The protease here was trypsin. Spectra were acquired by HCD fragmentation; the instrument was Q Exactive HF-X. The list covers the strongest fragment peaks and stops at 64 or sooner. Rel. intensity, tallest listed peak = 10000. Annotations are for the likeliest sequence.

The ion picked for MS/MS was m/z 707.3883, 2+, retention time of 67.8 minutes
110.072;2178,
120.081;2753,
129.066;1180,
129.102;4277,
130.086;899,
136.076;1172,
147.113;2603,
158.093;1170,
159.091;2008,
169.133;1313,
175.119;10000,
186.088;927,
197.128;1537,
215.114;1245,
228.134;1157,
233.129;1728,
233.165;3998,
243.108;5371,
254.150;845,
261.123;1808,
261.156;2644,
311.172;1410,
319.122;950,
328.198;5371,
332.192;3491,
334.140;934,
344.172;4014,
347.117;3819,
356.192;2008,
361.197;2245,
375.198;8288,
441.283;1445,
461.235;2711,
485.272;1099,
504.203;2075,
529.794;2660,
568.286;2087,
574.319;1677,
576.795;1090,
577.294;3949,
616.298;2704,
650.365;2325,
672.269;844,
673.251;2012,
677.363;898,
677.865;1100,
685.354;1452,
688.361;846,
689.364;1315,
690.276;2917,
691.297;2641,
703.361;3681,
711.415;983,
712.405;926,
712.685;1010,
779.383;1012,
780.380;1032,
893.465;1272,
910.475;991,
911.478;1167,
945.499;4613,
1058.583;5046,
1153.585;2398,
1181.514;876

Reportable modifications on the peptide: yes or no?
Yes, specifically a diglycine remnant of ubiquitin on K7.

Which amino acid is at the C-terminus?
Residue: lysine (K).

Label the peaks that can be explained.
147.113 [y1 +K] | 261.156 [y2 +N] | 332.192 [y3 +A] | 461.235 [y4 +E] | 574.319 [y5 +I] | 703.361 [y6 +E] | 945.499 [y7 +K[GG]] | 1058.583 [y8 +L] | 529.794 [y8^2+] | 129.066 [b2 +GA] | 186.088 [b3 +G] | 243.108 [b4 +G] | 356.192 [b5 +I] | 711.415 [b7 +LK[GG]] | 129.102 [y1-H2O] | 130.086 [y1-NH3] | 685.354 [y6-H2O] | 158.093 [a3] | 215.114 [a4] | 328.198 [a5] | 228.134 [internal GGI] | 485.272 [internal LK[GG]E]

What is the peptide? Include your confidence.
1) GAGGILK[GG]EIEANK (near certain, 99%)